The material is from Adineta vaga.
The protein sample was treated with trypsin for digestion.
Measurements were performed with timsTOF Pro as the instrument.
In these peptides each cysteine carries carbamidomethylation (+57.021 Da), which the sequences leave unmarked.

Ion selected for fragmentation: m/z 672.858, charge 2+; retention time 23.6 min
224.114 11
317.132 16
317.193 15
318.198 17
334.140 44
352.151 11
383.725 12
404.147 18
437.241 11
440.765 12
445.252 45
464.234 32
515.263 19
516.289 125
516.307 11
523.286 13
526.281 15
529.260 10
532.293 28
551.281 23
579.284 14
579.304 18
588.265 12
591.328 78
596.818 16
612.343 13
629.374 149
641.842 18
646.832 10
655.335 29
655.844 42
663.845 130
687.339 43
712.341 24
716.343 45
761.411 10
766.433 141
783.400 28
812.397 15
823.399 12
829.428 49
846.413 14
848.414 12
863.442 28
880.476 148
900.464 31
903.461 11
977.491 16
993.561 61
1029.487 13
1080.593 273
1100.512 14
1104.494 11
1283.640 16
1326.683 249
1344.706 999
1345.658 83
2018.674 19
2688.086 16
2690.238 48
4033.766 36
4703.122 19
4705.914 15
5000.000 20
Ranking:
1) YTSLNHLAQAAR (likely)
2) YTSINHLAQAAR (long shot)
These differ only by I and L, which have the same mass.
Observed mass: 1343.701 Da
Peak assignments under the best match: 317.193 = y3 +AAR, 445.252 = y4 +Q, 516.289 = y5 +A, 629.374 = y6 +L, 766.433 = y7 +H, 383.725 = y7^2, 880.476 = y8 +N, 993.561 = y9 +L, 1080.593 = y10 +S, 591.328 = y11^2 +T, 352.151 = b3 +YTS, 579.284 = b5 +LN, 716.343 = b6 +H, 829.428 = b7 +L, 900.464 = b8 +A, 612.343 = y6-NH3, 863.442 = y8-NH3, 334.140 = b3-H2O, 812.397 = b7-NH3, 551.281 = a5, 663.845 = p-H2O^2, 1344.706 = p